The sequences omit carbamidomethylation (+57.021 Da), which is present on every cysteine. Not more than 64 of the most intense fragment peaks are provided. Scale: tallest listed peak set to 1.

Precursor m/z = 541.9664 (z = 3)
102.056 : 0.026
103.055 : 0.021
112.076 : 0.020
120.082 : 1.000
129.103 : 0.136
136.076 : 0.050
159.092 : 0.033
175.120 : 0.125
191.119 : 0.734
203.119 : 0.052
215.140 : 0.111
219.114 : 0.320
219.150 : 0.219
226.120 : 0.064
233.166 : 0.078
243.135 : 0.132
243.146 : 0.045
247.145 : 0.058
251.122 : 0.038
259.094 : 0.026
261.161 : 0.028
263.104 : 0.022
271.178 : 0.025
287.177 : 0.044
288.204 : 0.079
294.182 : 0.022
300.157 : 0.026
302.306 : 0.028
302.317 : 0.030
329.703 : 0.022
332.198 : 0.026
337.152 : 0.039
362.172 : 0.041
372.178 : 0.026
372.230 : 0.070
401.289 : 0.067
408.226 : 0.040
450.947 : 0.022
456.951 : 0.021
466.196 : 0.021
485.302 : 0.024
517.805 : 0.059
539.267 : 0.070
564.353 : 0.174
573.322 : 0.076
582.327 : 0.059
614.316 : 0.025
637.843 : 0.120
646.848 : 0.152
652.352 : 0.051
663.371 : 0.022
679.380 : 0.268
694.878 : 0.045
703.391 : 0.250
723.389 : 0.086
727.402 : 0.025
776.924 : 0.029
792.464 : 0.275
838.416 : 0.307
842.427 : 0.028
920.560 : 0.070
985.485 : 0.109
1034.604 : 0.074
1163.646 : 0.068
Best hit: AFLEENKLDYIIR (confidence 0.99)
Precursor mass error: +6.5 ppm; Matched intensity: 72%; Cleavages seen: 12 of 12; From protein: Serine/threonine-protein phosphatase (PPP5C, F1N719); Position in protein: 413-425; Protein's organism: Bos taurus; Precursor neutral mass: 1622.877 Da
Assignments: 120.082 -> F immonium; 191.119 -> a2; 219.114 -> b2; 792.464 -> y6; 679.380 -> y5; 703.391 -> y11^2+; 564.353 -> y4; 646.848 -> y10^2+; 243.135 -> internal-LE; 175.120 -> y1; 637.843 -> y10-H2O^2+; 215.140 -> internal-LE-CO; 288.204 -> y2; 233.166 -> internal-FL-CO; 573.322 -> y9-H2O^2+; 1034.604 -> y8; 920.560 -> y7; 1163.646 -> y9; 401.289 -> y3; 582.327 -> y9^2+; 517.805 -> y8^2+; 136.076 -> Y immonium; 243.146 -> internal-NK; 694.878 -> y11-NH3^2+; 776.924 -> y12^2+; 261.161 -> internal-FL; 372.178 -> internal-LEE; 102.056 -> E immonium; 332.198 -> b3; 259.094 -> internal-EE; 271.178 -> y2-NH3

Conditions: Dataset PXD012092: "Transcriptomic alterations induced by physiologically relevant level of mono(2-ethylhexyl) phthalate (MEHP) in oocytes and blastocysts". The sample comes from Bos taurus. Conditions of this sample: material: in vitro matured oocytes (pool of 200). For digestion, trypsin was used. Instrument for these spectra: Q Exactive.